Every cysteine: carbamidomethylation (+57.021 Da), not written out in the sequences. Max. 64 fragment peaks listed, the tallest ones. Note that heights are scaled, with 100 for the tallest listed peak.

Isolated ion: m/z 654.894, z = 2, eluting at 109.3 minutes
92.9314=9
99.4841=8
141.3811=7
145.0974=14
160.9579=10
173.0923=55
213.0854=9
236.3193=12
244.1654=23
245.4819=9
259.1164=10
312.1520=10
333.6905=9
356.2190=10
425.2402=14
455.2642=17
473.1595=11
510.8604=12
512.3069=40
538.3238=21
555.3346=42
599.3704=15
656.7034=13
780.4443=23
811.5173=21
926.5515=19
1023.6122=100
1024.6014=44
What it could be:
#1 TAIPDVLILEPK 0.99
Modified residues: none
Chemical formula: C61H105N13O18
Calculated mass: 1307.7701 Da
Intensity explained: 63%
Bond coverage: 6 of 11
Measured neutral mass: 1307.773 Da
Order not fixed by the main ion series: T1-A2, V6-L7, I8-E10, P11-K12
Interpreted peaks:
m/z 145.0974: a2
m/z 173.0923: b2
m/z 213.0854: internal-PD
m/z 244.1654: y2
m/z 312.1520: internal-PDV
m/z 356.2190: internal-ILE
m/z 425.2402: internal-IPDV
m/z 455.2642: y8-NH3 2+
m/z 512.3069: y9 2+
m/z 538.3238: internal-PDVLI
m/z 599.3704: y5
m/z 811.5173: y7
m/z 926.5515: y8
m/z 1023.6122: y9

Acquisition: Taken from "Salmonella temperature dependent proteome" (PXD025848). The sample derives from Salmonella enterica subsp. enterica serovar Typhimurium str. 14028S. Recorded for this sample: strain: 14028s (NCTC 12023); genotype: wild type; material: whole cell lysate; treatment: growth temperature 20 °C; medium: LB medium. Digestion was done with trypsin. Acquired on Q Exactive.